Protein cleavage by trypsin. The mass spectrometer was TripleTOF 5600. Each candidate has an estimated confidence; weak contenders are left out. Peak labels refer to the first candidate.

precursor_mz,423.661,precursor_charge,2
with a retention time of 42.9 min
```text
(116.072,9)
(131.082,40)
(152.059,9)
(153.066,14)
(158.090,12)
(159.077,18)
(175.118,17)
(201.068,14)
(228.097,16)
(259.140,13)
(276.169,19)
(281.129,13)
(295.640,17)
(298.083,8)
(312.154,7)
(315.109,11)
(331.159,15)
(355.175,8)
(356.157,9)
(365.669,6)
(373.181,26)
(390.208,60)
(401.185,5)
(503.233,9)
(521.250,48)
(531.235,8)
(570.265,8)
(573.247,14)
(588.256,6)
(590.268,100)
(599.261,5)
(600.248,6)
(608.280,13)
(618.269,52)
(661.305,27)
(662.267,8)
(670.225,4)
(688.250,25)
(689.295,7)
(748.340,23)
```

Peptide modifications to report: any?
Yes. What should be reported: phosphorylation on S3.

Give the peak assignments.
175.118 [y(1)]; 276.169 [y(2)]; 390.208 [y(3)]; 521.250 [y(4)]; 688.250 [y(5)]; 159.077 [b(2)]; 158.090 [y(1)-NH3]; 259.140 [y(2)-NH3]; 373.181 [y(3)-NH3]; 503.233 [y(4)-H2O]; 590.268 [y(5)-H3PO4]; 670.225 [y(5)-H2O]; 295.640 [y(5)-H3PO4++]; 661.305 [y(6)-H3PO4]; 331.159 [y(6)-H3PO4++]; 228.097 [b(3)-H3PO4]; 131.082 [a(2)]; 298.083 [a(3)]

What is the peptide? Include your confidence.
* SAS(ph)MNTR	0.99

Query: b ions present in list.
b2.

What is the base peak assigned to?
The peak at m/z 590.268 is the ion y(5)-H3PO4, which here means the last 5 residues (SMNTR), charge 1+ after loss of phosphoric acid.

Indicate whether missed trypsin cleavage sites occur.
Missed cleavages: none.